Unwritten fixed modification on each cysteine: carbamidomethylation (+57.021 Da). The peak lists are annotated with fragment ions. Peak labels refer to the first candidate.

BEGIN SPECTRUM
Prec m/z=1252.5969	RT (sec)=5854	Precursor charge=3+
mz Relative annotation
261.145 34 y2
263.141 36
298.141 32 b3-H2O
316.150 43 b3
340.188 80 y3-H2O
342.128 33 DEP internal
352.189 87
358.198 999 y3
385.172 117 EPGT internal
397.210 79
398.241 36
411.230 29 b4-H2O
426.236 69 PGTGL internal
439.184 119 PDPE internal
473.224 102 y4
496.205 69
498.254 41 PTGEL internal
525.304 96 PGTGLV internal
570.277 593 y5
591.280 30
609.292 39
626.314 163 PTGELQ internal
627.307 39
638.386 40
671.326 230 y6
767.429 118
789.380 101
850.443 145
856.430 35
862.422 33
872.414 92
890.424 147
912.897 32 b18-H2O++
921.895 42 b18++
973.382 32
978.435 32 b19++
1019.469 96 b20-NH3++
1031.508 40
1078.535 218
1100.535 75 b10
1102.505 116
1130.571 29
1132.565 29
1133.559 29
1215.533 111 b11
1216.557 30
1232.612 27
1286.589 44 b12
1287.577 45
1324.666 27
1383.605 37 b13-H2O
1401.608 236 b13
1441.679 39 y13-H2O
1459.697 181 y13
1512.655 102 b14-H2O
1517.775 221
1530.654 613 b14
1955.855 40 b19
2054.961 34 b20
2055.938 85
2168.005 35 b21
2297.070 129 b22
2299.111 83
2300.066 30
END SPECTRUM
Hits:
1. ESVLEVGRDDDADEPGTGLVLEPTGELQYTPDPEL: 0.90
Chemical formula: C161H251N39O64 | Theoretical neutral mass: 3754.7585 Da | Matched intensity: 68% | Protein: Uncharacterized protein (MXAN_0454, Q1DF49) | Residues: 130-164 | Precursor neutral mass: 3754.769 Da | Order not fixed by the main ion series: E1-V3, L4-D10, P15-G18, P23-Y29, E34-L35

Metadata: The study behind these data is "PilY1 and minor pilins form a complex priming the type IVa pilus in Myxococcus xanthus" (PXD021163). organism=Myxococcus xanthus DK 1622. Experimental condition: strain: DK1622 derivative. The protease here was trypsin. The mass spectrometer used for acquisition was Q Exactive.